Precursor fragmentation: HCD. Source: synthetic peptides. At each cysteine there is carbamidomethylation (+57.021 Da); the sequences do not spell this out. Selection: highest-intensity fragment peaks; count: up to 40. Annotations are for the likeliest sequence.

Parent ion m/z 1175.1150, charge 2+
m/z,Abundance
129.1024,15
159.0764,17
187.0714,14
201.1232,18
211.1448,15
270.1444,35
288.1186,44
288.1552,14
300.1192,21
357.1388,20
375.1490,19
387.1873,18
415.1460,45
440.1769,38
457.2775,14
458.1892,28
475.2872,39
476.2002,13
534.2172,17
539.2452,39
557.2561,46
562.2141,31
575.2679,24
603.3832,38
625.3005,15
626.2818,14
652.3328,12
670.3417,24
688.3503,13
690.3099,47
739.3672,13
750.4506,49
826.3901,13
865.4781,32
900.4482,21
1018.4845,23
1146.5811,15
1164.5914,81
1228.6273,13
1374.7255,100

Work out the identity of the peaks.
475.2872 -> y5, 603.3832 -> y6 +K, 750.4506 -> y7 +F, 865.4781 -> y8 +D, 1164.5914 -> y11 +PSD, 1374.7255 -> y13 +PL, 159.0764 -> b2 +TG, 288.1186 -> b3 +E, 375.1490 -> b4 +S, 476.2002 -> b5 +T, 575.2679 -> b6 +V, 688.3503 -> b7 +L, 129.1024 -> y1-H2O, 457.2775 -> y5-H2O, 1146.5811 -> y11-H2O, 357.1388 -> b4-H2O, 458.1892 -> b5-H2O, 557.2561 -> b6-H2O, 670.3417 -> b7-H2O, 187.0714 -> int. GE, 201.1232 -> int. TV, 211.1448 -> int. IP, 270.1444 -> int. STV-H2O, 288.1552 -> int. STV, 300.1192 -> int. PSD, 415.1460 -> int. PSDD, 562.2141 -> int. PSDDF, 690.3099 -> int. PSDDFK

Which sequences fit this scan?
TGESTVLSSIPLPSDDFKGTGIK - confident, 99%

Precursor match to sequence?
We calculate m/z 1175.1128, so the error is +1.8 ppm.

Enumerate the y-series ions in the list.
y5, y6, y7, y8, y11 and y13.